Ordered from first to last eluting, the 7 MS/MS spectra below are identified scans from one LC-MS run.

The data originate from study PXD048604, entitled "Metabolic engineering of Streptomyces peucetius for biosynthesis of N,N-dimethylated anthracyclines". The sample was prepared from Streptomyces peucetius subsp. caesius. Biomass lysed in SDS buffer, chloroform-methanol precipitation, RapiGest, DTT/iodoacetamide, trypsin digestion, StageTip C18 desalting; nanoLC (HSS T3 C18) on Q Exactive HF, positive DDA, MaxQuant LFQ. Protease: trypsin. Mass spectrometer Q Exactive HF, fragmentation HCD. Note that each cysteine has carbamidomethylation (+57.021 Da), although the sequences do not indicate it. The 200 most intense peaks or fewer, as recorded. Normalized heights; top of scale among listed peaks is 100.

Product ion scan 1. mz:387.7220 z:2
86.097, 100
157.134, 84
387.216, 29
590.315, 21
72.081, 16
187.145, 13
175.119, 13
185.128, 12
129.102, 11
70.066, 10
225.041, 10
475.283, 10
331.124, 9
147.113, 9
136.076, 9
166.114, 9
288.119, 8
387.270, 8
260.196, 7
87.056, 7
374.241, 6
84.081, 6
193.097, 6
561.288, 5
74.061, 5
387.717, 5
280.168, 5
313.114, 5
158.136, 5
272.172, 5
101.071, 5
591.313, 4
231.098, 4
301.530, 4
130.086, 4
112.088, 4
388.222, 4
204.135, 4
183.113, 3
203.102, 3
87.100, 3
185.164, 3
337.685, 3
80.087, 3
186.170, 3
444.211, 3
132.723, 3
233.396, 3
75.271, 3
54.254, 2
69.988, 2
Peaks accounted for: 147.113 y1 | 260.196 y2 | 374.241 y3 | 475.283 y4 | 590.315 y5 | 185.128 b2 | 129.102 y1-H2O | 130.086 y1-NH3 | 157.134 a2 | 313.114 int DTN-H2O | 331.124 int DTN | 444.211 int LDTN | 74.061 Imm-T | 84.081 Imm-K-NH3 | 86.097 Imm-L/I | 87.056 Imm-N | 87.100 Imm-L/I+i | 158.136 a2+i | 591.313 y5+i
Interpretation: ALDTNLK
Match probability: 99%
Competing matches: none
Chemical formula: C33H59N9O12

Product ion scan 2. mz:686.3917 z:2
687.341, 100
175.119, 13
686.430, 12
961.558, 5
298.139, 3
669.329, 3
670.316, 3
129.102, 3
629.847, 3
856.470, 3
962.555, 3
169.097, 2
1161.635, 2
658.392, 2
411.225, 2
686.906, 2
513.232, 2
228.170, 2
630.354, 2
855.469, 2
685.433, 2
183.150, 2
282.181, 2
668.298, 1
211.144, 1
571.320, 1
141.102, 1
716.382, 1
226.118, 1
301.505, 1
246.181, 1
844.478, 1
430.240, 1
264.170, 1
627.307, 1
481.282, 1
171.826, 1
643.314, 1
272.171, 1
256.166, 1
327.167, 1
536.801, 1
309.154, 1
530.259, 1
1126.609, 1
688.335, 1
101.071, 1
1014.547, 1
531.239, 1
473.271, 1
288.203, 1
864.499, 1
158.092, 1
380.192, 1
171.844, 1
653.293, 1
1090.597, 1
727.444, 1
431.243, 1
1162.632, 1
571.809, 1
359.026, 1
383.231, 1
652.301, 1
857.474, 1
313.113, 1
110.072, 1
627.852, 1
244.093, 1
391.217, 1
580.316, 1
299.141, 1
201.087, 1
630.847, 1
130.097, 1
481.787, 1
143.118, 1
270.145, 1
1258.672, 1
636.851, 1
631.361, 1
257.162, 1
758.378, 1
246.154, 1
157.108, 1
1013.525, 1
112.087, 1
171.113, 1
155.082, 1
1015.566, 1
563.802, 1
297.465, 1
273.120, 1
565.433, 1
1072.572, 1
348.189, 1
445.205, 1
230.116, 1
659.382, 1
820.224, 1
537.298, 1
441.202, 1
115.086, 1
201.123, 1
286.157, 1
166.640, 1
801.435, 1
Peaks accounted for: 246.181 y2 | 727.444 y6 | 864.499 y7 | 961.558 y8 | 481.282 y8²⁺ | 1090.597 y9 | 1161.635 y10 | 1258.672 y11 | 629.847 y11²⁺ | 211.144 b2 | 282.181 b3 | 411.225 b4 | 801.435 b7 | 1126.609 b10 | 563.802 b10²⁺ | 627.852 b11²⁺ | 228.170 y2-H2O | 536.801 y9-H2O²⁺ | 264.170 b3-H2O | 183.150 a2 | 298.139 int PAE | 391.217 int PHR | 716.382 int PHRPLD | 110.072 Imm-H | 112.087 Imm-R-NH3 | 299.141 int PAE+i | 481.787 y8²⁺+i | 537.298 y9-H2O²⁺+i | 630.354 y11²⁺+i | 962.555 y8+i | 1162.632 y10+i
Interpretation: LPAEPHRPLDKV
Match probability: 99%
Competing matches: none
Chemical formula: C62H102N18O17

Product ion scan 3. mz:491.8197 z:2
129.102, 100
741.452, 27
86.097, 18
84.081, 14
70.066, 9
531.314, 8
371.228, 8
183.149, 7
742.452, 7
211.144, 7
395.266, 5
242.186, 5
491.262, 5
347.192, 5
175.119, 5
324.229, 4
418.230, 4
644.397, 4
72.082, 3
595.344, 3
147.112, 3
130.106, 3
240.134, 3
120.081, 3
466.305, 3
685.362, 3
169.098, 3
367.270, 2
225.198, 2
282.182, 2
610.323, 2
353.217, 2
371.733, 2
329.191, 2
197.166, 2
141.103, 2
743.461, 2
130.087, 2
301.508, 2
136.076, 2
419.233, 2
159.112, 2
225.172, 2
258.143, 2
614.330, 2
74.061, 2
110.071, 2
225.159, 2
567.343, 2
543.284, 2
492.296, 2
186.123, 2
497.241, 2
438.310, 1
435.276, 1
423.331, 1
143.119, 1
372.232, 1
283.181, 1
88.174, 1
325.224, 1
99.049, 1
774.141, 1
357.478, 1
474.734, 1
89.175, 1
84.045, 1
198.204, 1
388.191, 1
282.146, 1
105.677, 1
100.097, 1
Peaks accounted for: 147.112 y1 | 347.192 y3 | 418.230 y4 | 531.314 y5 | 644.397 y6 | 741.452 y7 | 371.228 y7²⁺ | 435.276 y8²⁺ | 242.186 b2 | 129.102 y1-H2O | 130.087 y1-NH3 | 258.143 y2-H2O | 225.159 b2-NH3 | 324.229 int PLL | 395.266 int PLLA | 466.305 int PLLAA | 595.344 int PLLAAE | 70.066 Imm-P | 84.045 Imm-E-H2O | 84.081 Imm-K-NH3 | 86.097 Imm-L/I | 130.106 y1-H2O+i | 371.733 y7²⁺+i | 372.232 y7²⁺+2i | 419.233 y4+i | 742.452 y7+i | 743.461 y7+2i
Interpretation: LKPLLAAEK
Match probability: 99%
Competing matches: none
Chemical formula: C46H83N11O12

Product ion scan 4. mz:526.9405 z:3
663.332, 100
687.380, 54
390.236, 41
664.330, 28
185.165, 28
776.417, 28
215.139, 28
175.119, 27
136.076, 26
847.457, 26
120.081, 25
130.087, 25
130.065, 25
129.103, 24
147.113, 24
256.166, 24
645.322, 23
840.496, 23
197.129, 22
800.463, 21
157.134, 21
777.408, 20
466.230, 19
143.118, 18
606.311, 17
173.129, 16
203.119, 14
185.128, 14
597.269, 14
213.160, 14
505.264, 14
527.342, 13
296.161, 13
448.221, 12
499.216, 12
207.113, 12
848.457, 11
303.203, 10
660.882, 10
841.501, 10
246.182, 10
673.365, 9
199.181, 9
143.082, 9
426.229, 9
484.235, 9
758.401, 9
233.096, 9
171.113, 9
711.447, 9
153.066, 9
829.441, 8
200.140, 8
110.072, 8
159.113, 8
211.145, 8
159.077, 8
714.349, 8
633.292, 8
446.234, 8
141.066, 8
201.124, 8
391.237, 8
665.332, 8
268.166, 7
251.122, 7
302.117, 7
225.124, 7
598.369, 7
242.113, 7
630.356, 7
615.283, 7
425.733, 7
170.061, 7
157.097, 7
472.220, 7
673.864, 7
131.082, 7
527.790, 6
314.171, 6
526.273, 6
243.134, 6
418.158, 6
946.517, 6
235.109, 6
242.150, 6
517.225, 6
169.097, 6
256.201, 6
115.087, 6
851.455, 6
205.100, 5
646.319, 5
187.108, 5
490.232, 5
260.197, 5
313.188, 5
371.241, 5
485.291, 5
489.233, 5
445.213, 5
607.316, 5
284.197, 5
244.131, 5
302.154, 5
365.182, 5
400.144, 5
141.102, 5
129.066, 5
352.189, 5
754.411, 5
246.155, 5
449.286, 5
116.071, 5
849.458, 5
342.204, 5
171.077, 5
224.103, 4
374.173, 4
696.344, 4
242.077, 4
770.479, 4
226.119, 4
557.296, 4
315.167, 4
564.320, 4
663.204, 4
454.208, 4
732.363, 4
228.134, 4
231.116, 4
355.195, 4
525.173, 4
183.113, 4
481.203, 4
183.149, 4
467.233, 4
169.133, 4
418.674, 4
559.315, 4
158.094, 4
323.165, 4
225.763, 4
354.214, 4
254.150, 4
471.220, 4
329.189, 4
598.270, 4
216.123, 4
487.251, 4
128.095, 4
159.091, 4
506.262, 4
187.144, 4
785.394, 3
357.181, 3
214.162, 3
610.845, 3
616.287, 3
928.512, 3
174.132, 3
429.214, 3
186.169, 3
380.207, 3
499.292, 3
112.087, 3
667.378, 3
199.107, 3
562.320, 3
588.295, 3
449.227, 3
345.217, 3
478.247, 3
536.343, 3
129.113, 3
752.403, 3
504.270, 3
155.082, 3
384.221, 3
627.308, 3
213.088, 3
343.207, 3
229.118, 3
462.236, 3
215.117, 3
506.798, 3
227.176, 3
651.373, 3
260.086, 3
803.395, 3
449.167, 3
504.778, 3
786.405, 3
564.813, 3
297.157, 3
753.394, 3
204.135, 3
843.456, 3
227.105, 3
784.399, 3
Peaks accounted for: 147.113 y1 | 246.182 y2 | 303.203 y3 | 390.236 y4 | 505.264 y5 | 606.311 y6 | 663.332 y7 | 776.417 y8 | 847.457 y9 | 946.517 y10 | 446.234 y14³⁺ | 243.134 b2 | 314.171 b3 | 633.292 b6 | 732.363 b7 | 803.395 b8 | 129.103 y1-H2O | 130.087 y1-NH3 | 187.108 y4-NH3²⁺ | 487.251 y5-H2O | 244.131 y5-H2O²⁺ | 588.295 y6-H2O | 645.322 y7-H2O | 323.165 y7-H2O²⁺ | 758.401 y8-H2O | 829.441 y9-H2O | 928.512 y10-H2O | 225.124 b2-H2O | 296.161 b3-H2O | 615.283 b6-H2O | 714.349 b7-H2O | 785.394 b8-H2O | 215.139 a2 | 242.077 int DSG-H2O | 242.150 int ALG | 260.086 int DSG | 284.197 int VAL | 302.154 int MVA | 391.237 y4+i | 607.316 y6+i | 616.287 b6-H2O+i | 664.330 y7+i | 665.332 y7+2i | 848.457 y9+i | 849.458 y9+2i
Interpretation: ELASTMVALGTDSGVK
Match probability: 99%
Competing matches: none
Chemical formula: C66H115N17O25S
Taxon: Streptomyces peucetius

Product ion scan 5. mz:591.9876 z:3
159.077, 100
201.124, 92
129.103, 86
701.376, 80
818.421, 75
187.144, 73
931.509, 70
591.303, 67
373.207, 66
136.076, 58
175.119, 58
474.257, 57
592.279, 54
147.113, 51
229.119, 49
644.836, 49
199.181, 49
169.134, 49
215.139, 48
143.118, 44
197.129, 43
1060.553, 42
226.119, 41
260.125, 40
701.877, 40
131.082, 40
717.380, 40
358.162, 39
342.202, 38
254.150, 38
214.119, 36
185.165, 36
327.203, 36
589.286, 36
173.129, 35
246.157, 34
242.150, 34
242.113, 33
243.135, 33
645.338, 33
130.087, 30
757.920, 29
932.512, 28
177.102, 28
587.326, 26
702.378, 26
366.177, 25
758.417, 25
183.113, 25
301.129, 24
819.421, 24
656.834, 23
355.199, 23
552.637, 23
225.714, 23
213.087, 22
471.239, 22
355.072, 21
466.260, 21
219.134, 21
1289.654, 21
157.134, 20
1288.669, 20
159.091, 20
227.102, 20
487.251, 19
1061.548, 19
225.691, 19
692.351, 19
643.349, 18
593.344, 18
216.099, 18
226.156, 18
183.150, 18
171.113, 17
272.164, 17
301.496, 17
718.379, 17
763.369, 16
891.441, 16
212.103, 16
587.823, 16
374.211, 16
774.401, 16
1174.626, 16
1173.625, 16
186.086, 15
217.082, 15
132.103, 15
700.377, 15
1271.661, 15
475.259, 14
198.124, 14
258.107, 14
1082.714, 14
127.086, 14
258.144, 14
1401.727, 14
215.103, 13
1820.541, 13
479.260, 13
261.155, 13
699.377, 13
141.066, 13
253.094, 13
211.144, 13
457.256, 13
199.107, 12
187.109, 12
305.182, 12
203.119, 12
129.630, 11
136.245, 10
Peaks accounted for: 147.113 y1 | 187.109 y3²⁺ | 474.257 y4 | 589.286 y5 | 717.380 y6 | 818.421 y7 | 931.509 y8 | 466.260 y8²⁺ | 1060.553 y9 | 1173.625 y10 | 587.326 y10²⁺ | 1288.669 y11 | 644.836 y11²⁺ | 757.920 y13²⁺ | 159.077 b2 | 260.125 b3 | 373.207 b4 | 701.376 b13²⁺ | 129.103 y1-H2O | 130.087 y1-NH3 | 258.144 y2-H2O | 229.119 y4-NH3²⁺ | 699.377 y6-H2O | 457.256 y8-H2O²⁺ | 141.066 b2-H2O | 242.113 b3-H2O | 355.199 b4-H2O | 131.082 a2 | 342.202 int LLD | 358.162 int DLE | 374.211 b4+i | 475.259 y4+i | 587.823 y10²⁺+i | 645.338 y11²⁺+i | 701.877 b13²⁺+i | 702.378 b13²⁺+2i | 718.379 y6+i | 758.417 y13²⁺+i | 819.421 y7+i | 932.512 y8+i | 1061.548 y9+i | 1174.626 y10+i
Interpretation: TGTLLDLELTKDTPEK
Match probability: 99%
Competing matches: none
Chemical formula: C77H132N18O29
Taxon: Streptomyces peucetius

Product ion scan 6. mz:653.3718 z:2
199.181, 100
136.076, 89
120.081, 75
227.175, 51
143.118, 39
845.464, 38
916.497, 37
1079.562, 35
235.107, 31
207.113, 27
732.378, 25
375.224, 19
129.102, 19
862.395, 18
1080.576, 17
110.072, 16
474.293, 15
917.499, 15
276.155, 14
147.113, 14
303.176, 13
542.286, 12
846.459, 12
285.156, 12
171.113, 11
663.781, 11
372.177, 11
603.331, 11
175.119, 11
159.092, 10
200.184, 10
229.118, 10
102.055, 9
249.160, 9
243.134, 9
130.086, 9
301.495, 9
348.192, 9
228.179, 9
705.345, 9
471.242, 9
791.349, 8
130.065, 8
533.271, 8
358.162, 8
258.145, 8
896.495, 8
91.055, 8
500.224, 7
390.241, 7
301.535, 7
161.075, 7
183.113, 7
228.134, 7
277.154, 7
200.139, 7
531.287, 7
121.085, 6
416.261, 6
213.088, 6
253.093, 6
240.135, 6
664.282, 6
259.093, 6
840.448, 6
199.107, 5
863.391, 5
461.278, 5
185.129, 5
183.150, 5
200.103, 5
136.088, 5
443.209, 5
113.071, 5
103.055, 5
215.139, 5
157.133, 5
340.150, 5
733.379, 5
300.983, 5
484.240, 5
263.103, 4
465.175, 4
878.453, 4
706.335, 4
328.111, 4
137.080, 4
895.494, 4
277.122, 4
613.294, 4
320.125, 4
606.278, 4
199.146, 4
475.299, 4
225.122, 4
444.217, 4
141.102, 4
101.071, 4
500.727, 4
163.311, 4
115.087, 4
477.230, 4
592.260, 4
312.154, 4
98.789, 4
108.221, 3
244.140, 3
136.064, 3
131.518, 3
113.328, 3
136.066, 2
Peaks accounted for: 147.113 y1 | 276.155 y2 | 375.224 y3 | 474.293 y4 | 603.331 y5 | 732.378 y6 | 845.464 y7 | 916.497 y8 | 1079.562 y9 | 227.175 b2 | 390.241 b3 | 461.278 b4 | 129.102 y1-H2O | 130.086 y1-NH3 | 258.145 y2-H2O | 199.181 a2 | 157.133 int AL-CO | 185.129 int AL | 199.146 int VV | 207.113 int YA-CO | 215.139 int LE-CO | 225.122 int LE-H2O | 229.118 int EV | 235.107 int YA | 243.134 int LE | 249.160 int LY-CO | 259.093 int EE | 277.154 int LY | 340.150 int EEV-H2O | 348.192 int LYA | 358.162 int EEV | 372.177 int LEE | 471.242 int LEEV | 102.055 Imm-E | 136.076 Imm-Y | 137.080 Imm-Y+i | 200.184 a2+i | 228.179 b2+i | 244.140 int LE+i | 475.299 y4+i | 733.379 y6+i | 917.499 y8+i
Interpretation: LLYALEEVVEK
Match probability: 99%
Competing matches: none
Chemical formula: C61H100N12O19
Taxon: Streptomyces peucetius

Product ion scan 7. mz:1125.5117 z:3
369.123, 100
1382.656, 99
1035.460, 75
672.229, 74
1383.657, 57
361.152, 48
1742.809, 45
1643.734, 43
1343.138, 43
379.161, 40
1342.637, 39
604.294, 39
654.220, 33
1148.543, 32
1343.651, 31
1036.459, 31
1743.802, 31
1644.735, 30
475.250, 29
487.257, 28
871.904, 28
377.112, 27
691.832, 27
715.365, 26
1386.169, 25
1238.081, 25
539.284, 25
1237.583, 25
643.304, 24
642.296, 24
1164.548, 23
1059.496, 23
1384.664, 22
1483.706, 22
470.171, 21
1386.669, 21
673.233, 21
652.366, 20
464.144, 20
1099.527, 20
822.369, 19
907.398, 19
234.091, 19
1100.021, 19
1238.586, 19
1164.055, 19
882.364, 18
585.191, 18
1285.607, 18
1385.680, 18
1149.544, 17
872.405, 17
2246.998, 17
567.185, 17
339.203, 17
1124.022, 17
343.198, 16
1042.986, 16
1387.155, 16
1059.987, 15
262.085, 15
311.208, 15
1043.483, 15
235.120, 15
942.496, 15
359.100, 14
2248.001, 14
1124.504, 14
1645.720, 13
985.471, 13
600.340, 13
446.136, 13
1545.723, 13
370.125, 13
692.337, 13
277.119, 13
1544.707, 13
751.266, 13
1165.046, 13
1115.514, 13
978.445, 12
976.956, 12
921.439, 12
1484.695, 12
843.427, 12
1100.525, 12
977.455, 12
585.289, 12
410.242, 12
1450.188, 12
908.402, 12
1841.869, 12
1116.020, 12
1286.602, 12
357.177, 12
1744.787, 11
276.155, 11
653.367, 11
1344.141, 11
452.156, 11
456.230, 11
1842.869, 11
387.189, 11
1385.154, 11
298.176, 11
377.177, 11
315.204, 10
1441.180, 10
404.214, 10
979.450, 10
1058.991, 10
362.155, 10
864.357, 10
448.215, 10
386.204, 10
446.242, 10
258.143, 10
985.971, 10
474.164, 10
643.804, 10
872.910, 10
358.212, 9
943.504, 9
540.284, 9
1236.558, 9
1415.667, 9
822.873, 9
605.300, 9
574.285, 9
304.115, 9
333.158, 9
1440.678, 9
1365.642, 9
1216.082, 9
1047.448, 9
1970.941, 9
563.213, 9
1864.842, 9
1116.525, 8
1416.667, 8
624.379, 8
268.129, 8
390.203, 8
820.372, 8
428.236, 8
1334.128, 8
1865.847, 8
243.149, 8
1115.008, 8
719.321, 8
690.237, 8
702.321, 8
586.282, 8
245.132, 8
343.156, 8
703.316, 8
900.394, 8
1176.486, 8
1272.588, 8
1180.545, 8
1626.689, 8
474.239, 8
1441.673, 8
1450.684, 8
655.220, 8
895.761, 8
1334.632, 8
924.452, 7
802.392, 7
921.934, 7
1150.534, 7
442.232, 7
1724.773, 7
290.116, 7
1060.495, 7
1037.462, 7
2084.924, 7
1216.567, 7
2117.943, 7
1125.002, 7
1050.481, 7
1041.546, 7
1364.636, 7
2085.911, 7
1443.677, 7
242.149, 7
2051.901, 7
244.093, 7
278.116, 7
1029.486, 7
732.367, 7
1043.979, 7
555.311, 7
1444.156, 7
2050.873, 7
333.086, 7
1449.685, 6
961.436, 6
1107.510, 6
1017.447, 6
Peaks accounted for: 276.155 y2 | 404.214 y3 | 475.250 y4 | 604.294 y5 | 719.321 y6 | 820.372 y7 | 907.398 y8 | 978.445 y9 | 1035.460 y10 | 1148.543 y11 | 1285.607 y12 | 643.304 y12²⁺ | 1382.656 y13 | 691.832 y13²⁺ | 1483.706 y14 | 1643.734 y15 | 822.369 y15²⁺ | 1742.809 y16 | 871.904 y16²⁺ | 1841.869 y17 | 921.439 y17²⁺ | 985.471 y18²⁺ | 1042.986 y19²⁺ | 1099.527 y20²⁺ | 1164.055 y21²⁺ | 1237.583 y22²⁺ | 1342.637 y24²⁺ | 1443.677 y26²⁺ | 690.237 b6 | 1047.448 b9 | 1176.486 b10 | 258.143 y2-H2O | 386.204 y3-H2O | 387.189 y3-NH3 | 586.282 y5-H2O | 1017.447 y10-H2O | 1364.636 y13-H2O | 1365.642 y13-NH3 | 1626.689 y15-NH3 | 1724.773 y16-H2O | 976.956 y18-NH3²⁺ | 1334.128 y24-NH3²⁺ | 369.123 b3-H2O | 470.171 b4-H2O | 585.191 b5-H2O | 672.229 b6-H2O | 882.364 b8-H2O | 234.091 int CT-CO | 235.120 int PH | 242.149 int LGA | 244.093 int DQ | 262.085 int CT | 277.119 int FE | 298.176 int SPL | 304.115 int TDS | 357.177 int LDQ | 358.212 int PLF | 359.100 int CTD-H2O | 361.152 int VCT | 377.112 int CTD | 390.203 int LFE | 442.232 int DQVV | 464.144 int CTDS | 474.164 int PCTD | 487.257 int PLFE | 600.340 int PLFEL | 715.365 int PLFELD | 362.155 int VCT+i | 370.125 b3-H2O+i | 605.300 y5+i | 643.804 y12²⁺+i | 673.233 b6-H2O+i | 692.337 y13²⁺+i | 822.873 y15²⁺+i | 872.405 y16²⁺+i | 872.910 y16²⁺+2i | 908.402 y8+i | 921.934 y17²⁺+i | 977.455 y18-NH3²⁺+i | 979.450 y9+i | 985.971 y18²⁺+i | 1036.459 y10+i | 1037.462 y10+2i | 1043.483 y19²⁺+i | 1043.979 y19²⁺+2i | 1100.021 y20²⁺+i | 1100.525 y20²⁺+2i | 1149.544 y11+i | 1164.548 y21²⁺+i | 1165.046 y21²⁺+2i | 1238.081 y22²⁺+i | 1238.586 y22²⁺+2i | 1286.602 y12+i | 1334.632 y24-NH3²⁺+i | 1343.138 y24²⁺+i | 1343.651 y24²⁺+2i | 1383.657 y13+i | 1384.664 y13+2i | 1385.680 y13+3i | 1644.735 y15+i | 1743.802 y16+i | 1842.869 y17+i
Interpretation: EPCTDSPLFELDQVVCTPHLGASTDEAQEK at M+1
Match probability: 90%
Competing matches: none
Chemical formula: C142H221N37O54S2